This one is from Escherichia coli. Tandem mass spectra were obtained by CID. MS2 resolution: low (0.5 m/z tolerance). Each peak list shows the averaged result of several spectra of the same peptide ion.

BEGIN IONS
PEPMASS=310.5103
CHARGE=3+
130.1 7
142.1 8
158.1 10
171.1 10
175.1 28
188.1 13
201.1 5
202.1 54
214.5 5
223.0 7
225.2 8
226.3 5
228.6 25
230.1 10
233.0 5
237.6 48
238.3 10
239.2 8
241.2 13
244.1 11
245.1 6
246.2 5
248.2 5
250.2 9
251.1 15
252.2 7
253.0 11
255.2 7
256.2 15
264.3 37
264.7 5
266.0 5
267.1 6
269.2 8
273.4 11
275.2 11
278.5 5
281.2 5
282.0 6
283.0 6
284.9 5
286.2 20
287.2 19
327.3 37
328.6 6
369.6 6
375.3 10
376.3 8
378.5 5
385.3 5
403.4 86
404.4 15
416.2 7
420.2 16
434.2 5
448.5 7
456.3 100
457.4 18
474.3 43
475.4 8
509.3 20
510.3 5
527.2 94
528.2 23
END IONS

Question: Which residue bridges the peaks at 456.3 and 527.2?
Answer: The gap is 70.9, which matches alanine (A), residue mass 71.0.

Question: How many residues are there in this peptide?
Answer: It contains 8 residues.

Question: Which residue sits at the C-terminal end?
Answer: It is arginine (R).

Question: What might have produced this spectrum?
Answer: RVAEAVER
Probability correct: 0.98

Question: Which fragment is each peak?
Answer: y_1 (175.1); y_3 (403.4); y_3^2 (202.1); y_4 (474.3); y_4^2 (237.6); b_2 (256.2); b_3 (327.3); b_4 (456.3); b_5 (527.2); b_5^2 (264.3); y_1-NH3 (158.1); y_2-H2O (286.2); b_5-H2O (509.3); b_4^2 or y_4-H2O^2 (228.6); y_3 iso1 (404.4); b_4 iso1 (457.4); y_4 iso1 (475.4); b_5 iso1 (528.2)

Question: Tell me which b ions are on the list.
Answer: b2, b3, b4 and b5.